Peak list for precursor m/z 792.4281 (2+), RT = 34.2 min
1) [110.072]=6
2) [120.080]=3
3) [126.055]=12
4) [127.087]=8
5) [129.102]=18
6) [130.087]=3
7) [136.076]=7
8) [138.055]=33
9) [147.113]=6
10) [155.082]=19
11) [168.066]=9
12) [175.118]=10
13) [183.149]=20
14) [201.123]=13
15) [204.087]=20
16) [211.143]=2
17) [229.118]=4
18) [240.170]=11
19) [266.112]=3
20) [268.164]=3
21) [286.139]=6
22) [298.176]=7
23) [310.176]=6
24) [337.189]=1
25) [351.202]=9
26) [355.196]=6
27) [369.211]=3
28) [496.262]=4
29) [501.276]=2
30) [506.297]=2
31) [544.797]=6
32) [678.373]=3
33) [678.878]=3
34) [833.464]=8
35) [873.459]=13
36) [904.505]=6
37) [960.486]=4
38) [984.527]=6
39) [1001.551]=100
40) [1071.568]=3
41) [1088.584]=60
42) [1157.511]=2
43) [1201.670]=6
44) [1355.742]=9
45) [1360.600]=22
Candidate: VEGPISPAGNRPVYK
Probability correct: 99%
Other possibilities: -
Formula: C71H114N20O21; Protein match: 7-dehydrocholesterol reductase (DWF5, Q9LDU6); Residues: 89-103; Taxon: Arabidopsis thaliana; Order taken from the database: V1-E2, G9-R11, P12-V13
Matched peaks: internal GP-CO = 127.087, y1-H2O = 129.102, y1-NH3 = 130.087, imm. Y = 136.076, y1 = 147.113, internal GP = 155.082, internal PI-CO = 183.149, a2 = 201.123, internal PI = 211.143, b2 = 229.118, internal GPI = 268.164, b3 = 286.139, internal PIS = 298.176, y2 = 310.176, internal GPIS = 355.196, internal ISPA = 369.211, internal PAGNR = 496.262, y9++ = 501.276, y4 = 506.297, y10++ = 544.797, y13++ = 678.373, y13++ isotope = 678.878, y7 = 833.464, y8 = 904.505, y9-NH3 = 984.527, y9 = 1001.551, y10-NH3 = 1071.568, y10 = 1088.584, y11 = 1201.670, y13 = 1355.742

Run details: Sampled organism(s): Arabidopsis thaliana. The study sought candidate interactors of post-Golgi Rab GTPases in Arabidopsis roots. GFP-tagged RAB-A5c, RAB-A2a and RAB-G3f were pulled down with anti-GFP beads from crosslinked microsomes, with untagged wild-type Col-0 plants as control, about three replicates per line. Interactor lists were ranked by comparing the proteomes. The proteins had been digested by trypsin. The instrument used was Q Exactive.